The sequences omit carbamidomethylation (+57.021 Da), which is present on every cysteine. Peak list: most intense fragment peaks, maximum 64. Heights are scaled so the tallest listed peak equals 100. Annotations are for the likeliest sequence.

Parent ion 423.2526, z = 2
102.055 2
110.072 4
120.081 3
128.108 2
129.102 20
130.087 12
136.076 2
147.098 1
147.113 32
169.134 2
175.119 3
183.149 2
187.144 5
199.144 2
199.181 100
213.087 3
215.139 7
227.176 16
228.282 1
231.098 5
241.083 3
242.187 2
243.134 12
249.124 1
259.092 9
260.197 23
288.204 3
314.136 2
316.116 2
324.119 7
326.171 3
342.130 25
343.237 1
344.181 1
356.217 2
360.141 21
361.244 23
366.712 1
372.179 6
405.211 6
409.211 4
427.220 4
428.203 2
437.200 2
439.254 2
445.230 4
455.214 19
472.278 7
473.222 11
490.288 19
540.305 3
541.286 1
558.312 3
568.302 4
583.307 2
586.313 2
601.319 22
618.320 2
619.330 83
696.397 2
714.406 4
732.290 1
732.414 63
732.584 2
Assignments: 147.113: y_1, 260.197: y_2, 361.244: y_3, 490.288: y_4, 619.330: y_5, 732.414: y_6, 366.712: y_6^2+, 227.176: b_2, 356.217: b_3, 586.313: b_5, 129.102: y_1-H2O, 130.087: y_1-NH3, 242.187: y_2-H2O, 343.237: y_3-H2O, 472.278: y_4-H2O, 601.319: y_5-H2O, 714.406: y_6-H2O, 568.302: b_5-H2O, 199.181: a_2, 558.312: a_5, 187.144: int(TI-CO), 213.087: int(ET-H2O), 215.139: int(TI), 231.098: int(ET), 241.083: int(EE-H2O), 243.134: int(LE), 259.092: int(EE), 326.171: int(ETI-H2O), 342.130: int(EET-H2O), 344.181: int(ETI), 360.141: int(EET), 372.179: int(LEE), 473.222: int(LEET), 102.055: immonium E
First choice: LLEETIK [0.99]
PTMs: none
Theoretical neutral mass: 844.4906 Da
Precursor mass error: +0.1 ppm
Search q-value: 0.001
Order taken from the database: none

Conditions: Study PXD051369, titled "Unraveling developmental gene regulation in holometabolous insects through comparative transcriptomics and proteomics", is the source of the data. Organism(s): Bombyx mori. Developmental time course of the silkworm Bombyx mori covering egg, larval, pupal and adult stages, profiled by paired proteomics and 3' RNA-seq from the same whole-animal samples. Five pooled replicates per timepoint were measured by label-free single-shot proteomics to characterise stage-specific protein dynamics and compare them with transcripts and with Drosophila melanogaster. Sample details: material: whole animal; time: egg, freshly laid (white); stage: egg. Peptides were produced with trypsin as the protease. Recorded with HCD fragmentation (instrument: Orbitrap Exploris 480).